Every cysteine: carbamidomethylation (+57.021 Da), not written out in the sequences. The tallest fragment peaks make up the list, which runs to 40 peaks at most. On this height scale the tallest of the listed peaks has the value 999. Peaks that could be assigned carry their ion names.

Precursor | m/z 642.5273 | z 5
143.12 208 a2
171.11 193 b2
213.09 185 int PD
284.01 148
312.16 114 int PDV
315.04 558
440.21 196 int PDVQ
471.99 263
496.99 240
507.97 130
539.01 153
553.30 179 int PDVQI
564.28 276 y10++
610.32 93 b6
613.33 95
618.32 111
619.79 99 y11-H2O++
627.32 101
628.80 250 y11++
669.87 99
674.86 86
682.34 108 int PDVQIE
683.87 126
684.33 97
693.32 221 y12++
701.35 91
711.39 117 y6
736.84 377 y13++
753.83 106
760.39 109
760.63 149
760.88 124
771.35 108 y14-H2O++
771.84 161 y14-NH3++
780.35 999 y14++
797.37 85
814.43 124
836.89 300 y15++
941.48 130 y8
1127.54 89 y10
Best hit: VAPDVQIEDGKGTILISSEEGETEANNHKK
Chance of being right: 0.90
Formula: C135H222N38O52
Explained intensity: 60%
From protein: SUMO-activating enzyme subunit 2 (UBA2, Q9UBT2)
Order not shown by the fragments: V1-A2, P3-Q6, I7-L15, G21-E22, T23-E24, A25-K30

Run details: This one is from Homo sapiens. For these spectra the fragmentation method was HCD.